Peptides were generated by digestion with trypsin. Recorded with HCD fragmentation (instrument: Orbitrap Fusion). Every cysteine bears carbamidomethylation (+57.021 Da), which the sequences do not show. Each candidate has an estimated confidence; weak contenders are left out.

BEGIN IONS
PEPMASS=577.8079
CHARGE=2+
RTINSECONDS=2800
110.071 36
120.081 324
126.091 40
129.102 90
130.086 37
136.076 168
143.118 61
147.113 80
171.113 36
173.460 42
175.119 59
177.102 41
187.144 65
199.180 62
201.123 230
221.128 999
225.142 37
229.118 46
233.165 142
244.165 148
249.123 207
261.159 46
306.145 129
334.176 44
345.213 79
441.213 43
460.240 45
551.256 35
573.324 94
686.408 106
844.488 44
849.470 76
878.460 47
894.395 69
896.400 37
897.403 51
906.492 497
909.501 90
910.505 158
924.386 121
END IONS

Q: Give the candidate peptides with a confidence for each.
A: TFGYILDTPK
Match confidence: secure, 99%

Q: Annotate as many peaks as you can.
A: 147.113 [y1+], 244.165 [y2+], 345.213 [y3+], 460.240 [y4+], 573.324 [y5+], 686.408 [y6+], 849.470 [y7+], 906.492 [y8+], 249.123 [b2+], 306.145 [b3+], 129.102 [y1-H2O+], 130.086 [y1-NH3+], 221.128 [a2+], 201.123 [int. LD-CO], 229.118 [int. LD], 334.176 [int. GYI], 120.081 [imm(F)], 136.076 [imm(Y)]

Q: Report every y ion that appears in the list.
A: y1, y2, y3, y4, y5, y6, y7 and y8.

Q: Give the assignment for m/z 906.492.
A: m/z 906.492 is assigned as y8+, that is, the last 8 residues (GYILDTPK), charge 1+.